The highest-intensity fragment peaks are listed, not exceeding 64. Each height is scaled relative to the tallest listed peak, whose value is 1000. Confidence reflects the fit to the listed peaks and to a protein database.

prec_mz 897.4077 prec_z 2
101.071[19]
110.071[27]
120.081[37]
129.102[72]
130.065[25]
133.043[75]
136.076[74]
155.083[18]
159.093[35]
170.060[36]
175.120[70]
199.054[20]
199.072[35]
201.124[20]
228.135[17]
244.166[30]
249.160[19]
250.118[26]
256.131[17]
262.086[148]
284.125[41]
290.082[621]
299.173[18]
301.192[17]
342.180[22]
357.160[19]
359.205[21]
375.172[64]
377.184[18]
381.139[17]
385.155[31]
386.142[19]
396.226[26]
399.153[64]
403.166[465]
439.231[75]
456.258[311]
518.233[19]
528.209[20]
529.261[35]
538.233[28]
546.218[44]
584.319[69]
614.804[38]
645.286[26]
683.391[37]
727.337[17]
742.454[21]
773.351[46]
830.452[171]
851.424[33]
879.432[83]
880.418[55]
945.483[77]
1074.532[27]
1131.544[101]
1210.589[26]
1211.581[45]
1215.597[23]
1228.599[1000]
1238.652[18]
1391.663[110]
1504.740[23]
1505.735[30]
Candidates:
1) C[Carbamidomethyl]ELYPGEDFVQPPSR, probability 0.99
Elemental formula: C79H116N20O26S | Calculated mass: 1792.8090 Da | Intensity explained: 82% | Species: Zalophus californianus | Stretches of unproven order: C1-E2, P13-S14
Ions assigned: 101.071: imm Q; 120.081: imm F; 133.043: a1; 136.076: imm Y; 155.083: PG internal; 175.120: y1; 228.135: VQ internal; 262.086: a2; 284.125: PGE internal; 290.082: b2; 342.180: y3-NH3; 359.205: y3; 375.172: a3; 385.155: b3-H2O; 399.153: PGED internal; 403.166: b3; 439.231: y4-NH3; 456.258: y4; 546.218: PGEDF internal; 584.319: y5; 614.804: y11^2+; 645.286: PGEDFV internal; 683.391: y6; 830.452: y7; 945.483: y8; 1074.532: y9; 1131.544: y10; 1210.589: y11-H2O; 1211.581: y11-NH3; 1228.599: y11; 1391.663: y12; 1504.740: y13; 1505.735: y13 isotope

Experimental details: The biological material was derived from Zalophus californianus. The sample: material: plasma, undepleted. The enzyme used for digestion was trypsin. Recorded on Orbitrap Fusion Lumos.